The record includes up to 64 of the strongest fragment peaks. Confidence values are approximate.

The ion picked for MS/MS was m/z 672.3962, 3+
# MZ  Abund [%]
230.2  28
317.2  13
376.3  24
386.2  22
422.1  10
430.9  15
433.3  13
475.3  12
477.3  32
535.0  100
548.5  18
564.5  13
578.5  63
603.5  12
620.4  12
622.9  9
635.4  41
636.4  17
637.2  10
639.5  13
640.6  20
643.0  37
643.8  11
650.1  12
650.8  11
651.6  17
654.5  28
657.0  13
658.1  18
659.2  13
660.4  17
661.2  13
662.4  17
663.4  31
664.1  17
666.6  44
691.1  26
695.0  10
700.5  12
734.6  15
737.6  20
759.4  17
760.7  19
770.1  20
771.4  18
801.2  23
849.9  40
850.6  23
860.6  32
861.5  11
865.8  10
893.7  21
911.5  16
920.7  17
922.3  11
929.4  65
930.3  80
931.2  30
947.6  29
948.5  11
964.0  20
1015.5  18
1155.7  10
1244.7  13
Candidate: (+229.16)-SPK(+229.16)PAESPQSATK(+229.16)
Probability correct: 99%
PTMs: a TMT 6/10/11-plex tag on the N-terminus, a TMT 6/10/11-plex tag on K3 and a TMT 6/10/11-plex tag on K13 | Molecular formula: C80[13C]12H154N19[15N]3O27 | Calculated mass: 2014.1667 Da | Precursor mass error: +0.0 ppm | Protein match: Zinc finger protein 318 (ZNF318, Q5VUA4) | Protein's organism: Homo sapiens
Peaks accounted for: y1 (376.3) | y2 (477.3) | y3 (548.5) | y4 (635.4) | y6 (860.6) | y6²⁺ (430.9) | y7 (947.6) | y10 (1244.7) | y10²⁺ (622.9) | y12²⁺ (849.9) | b1 (317.2) | b6²⁺ (535.0) | b7 (1155.7) | b7²⁺ (578.5) | b9²⁺ (691.1) | b10²⁺ (734.6) | b11²⁺ (770.1) | a2 or b3²⁺ (386.2) | precursor-H2O³⁺ (666.6) | y4 iso1 (636.4) | y6 iso1 (861.5) | y7 iso1 (948.5)

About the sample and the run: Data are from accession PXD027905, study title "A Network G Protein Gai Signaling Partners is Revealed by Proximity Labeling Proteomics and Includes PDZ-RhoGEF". Species sampled: Homo sapiens. The study used BioID2 proximity labeling in intact cells to find proteins that selectively interact with the GTP-bound (active) form of Gαi1. Biotinylated proteins from cells expressing BioID2-tagged Gαi1 constructs, including a constitutively active mutant, were compared by TMT 10-plex quantitative proteomics. All conditions are multiplexed in one pooled, fractionated sample. Peptides were generated by digestion with trypsin. The spectra come from Orbitrap Fusion, and fragmentation was by CID. Fragments were measured at unit resolution, so match them within 0.5 m/z.